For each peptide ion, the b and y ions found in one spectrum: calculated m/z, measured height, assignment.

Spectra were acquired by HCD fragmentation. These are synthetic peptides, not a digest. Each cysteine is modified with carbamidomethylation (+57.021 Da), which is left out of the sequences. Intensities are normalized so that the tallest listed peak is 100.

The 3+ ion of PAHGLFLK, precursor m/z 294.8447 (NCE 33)
147.113 100 y1
153.582 86 b3++
169.097 3 b2
182.092 8 b4++
238.634 4 b5++
260.197 50 y2
306.156 20 b3
357.719 8 y6++
363.178 48 b4
407.265 22 y3
476.262 31 b5
520.349 3 y4
577.371 8 y5
623.330 4 b6

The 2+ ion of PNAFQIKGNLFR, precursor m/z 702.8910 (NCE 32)
175.119 71 y1
212.103 79 b2
283.140 100 b3
322.187 14 y2
430.208 29 b4
549.314 10 y4
558.267 30 b5
561.825 17 y9++
597.343 29 y10++
606.336 76 y5
654.365 23 y11++
734.431 88 y6
847.515 74 y7
970.510 5 b9
975.573 68 y8
1122.642 48 y9
1193.679 32 y10
1307.722 16 y11

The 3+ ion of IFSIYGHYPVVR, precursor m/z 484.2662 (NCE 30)
175.119 13 y1
235.658 3 y4++
261.160 17 b2
274.187 2 y2
317.190 1 y5++
348.192 5 b3
373.256 2 y3
385.719 26 y6++
414.230 23 y7++
470.309 63 y4
495.761 72 y8++
552.303 16 y9++
595.819 100 y10++
633.372 46 y5
669.354 55 y11++
770.431 19 y6
827.452 42 y7
990.516 41 y8
1103.600 2 y9
1190.632 1 y10

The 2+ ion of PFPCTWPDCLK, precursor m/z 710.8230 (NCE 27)
147.113 12 y1
245.128 22 b2
420.228 4 y3
588.762 100 y9++
632.307 18 y5
662.297 12 y10++
818.387 4 y6
919.434 13 y7
1079.465 4 y8
1176.518 55 y9

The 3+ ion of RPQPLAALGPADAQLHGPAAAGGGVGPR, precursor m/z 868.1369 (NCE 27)
175.119 3 y1
254.161 2 b2
272.172 2 y2
329.193 3 y3
382.220 3 b3
452.772 2 b9++
483.759 3 y12++
552.289 72 y13++
594.330 16 b12++
599.326 10 y7
608.831 18 y14++
629.849 14 b13++
663.394 5 b6
670.363 10 y8
672.860 5 y15++
693.878 26 b14++
708.379 40 y16++
734.431 9 b7
741.400 10 y9
750.420 16 b15++
765.892 3 y17++
818.950 58 b16++
847.460 70 b17++
849.937 4 y19++
878.448 7 y20++
904.536 14 b9
909.490 63 y11
931.505 7 b19++
934.990 10 y21++
966.512 100 y12
967.024 7 b20++
1002.542 6 b21++
1059.564 3 b23++
1072.626 2 b11
1088.074 2 b24++
1103.570 34 y13
1137.609 4 b25++
1187.653 22 b12
1216.655 7 y14
1223.651 4 y27++
1258.690 8 b13
1386.749 9 b14
1499.833 22 b15

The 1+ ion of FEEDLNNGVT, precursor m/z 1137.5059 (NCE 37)
277.118 100 b2
406.161 22 b3
521.188 39 b4
634.272 5 b5
748.315 2 b6

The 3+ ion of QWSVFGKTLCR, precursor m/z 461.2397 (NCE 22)
175.119 2 y1
224.620 1 y3++
275.144 3 y4++
315.145 3 b2
335.150 5 y2
339.192 3 y5++
367.703 25 y6++
441.237 90 y7++
448.234 7 y3
490.771 22 y8++
534.287 100 y9++
549.281 16 y4
604.300 1 b10++
627.327 10 y10++
677.376 1 y5
734.398 4 y6
881.466 2 y7

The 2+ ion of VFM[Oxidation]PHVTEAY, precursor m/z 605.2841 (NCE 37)
182.081 100 y1
247.144 25 b2
253.118 21 y2
314.649 3 b5++
382.161 8 y3
394.180 11 b3
482.216 1 y8++
483.209 1 y4
491.232 1 b4
582.277 5 y5
628.291 22 b5
719.336 8 y6
727.360 11 b6
816.389 10 y7
828.407 5 b7
957.450 9 b8
963.424 3 y8
1028.487 4 b9
1110.492 2 y9

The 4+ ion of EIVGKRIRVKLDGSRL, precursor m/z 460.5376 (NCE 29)
132.102 3 y1
216.632 1 y4++
243.134 2 b2
274.145 1 y5++
330.687 1 y6++
375.235 3 y3
432.257 20 y4
438.277 2 y11+++
444.269 2 y8++
480.976 2 y12+++
499.983 56 y13+++
522.320 1 y9++
526.340 1 b9++
533.006 100 y14+++
547.283 11 y5
570.016 3 b15+++
570.700 15 y15+++
578.862 1 y10++
646.930 2 b11++
660.367 1 y6

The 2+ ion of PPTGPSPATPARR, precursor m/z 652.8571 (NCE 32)
175.119 100 y1
296.160 5 b3
353.182 11 b4
476.770 4 y9++
499.310 6 y4
505.281 10 y10++
537.267 7 b6
555.804 27 y11++
565.801 12 b12++
604.331 89 y12++
768.448 6 y7
806.404 7 b9
952.532 6 y9
1110.601 5 y11
1130.595 50 b12